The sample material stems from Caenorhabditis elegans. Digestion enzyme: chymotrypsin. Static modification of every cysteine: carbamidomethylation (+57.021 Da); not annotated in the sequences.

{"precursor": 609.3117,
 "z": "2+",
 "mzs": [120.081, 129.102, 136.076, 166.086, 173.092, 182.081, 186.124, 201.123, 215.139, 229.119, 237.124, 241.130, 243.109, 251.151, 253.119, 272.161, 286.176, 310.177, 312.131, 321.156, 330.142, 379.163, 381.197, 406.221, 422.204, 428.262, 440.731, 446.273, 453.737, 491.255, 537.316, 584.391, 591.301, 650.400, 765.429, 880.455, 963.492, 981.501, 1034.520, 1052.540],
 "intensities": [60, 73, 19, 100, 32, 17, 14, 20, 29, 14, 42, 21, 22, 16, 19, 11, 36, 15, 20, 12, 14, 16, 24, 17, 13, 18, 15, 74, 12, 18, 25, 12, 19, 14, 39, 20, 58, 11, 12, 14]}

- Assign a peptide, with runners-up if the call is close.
  TGKHLLDDTAF (secure)

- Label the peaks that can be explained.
  120.081 (F immonium), 166.086 (y_1), 173.092 (int TA), 186.124 (int GK), 201.123 (int LD-CO), 229.119 (int LD), 237.124 (y_2), 251.151 (int HL), 406.221 (b_4-H2O), 440.731 (b_8++), 491.255 (b_9++), 537.316 (b_5), 650.400 (b_6), 765.429 (b_7), 880.455 (b_8), 963.492 (b_9-H2O), 981.501 (b_9), 1034.520 (b_10-H2O), 1052.540 (b_10)

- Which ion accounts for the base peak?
  The ion y_1 gives the peak at m/z 166.086; it corresponds to the last residue (F), charge 1+.

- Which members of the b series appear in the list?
  b5, b6, b7, b8, b9 and b10.

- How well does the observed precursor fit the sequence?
  m/z (calc) = 609.3117; error = 0.0 ppm.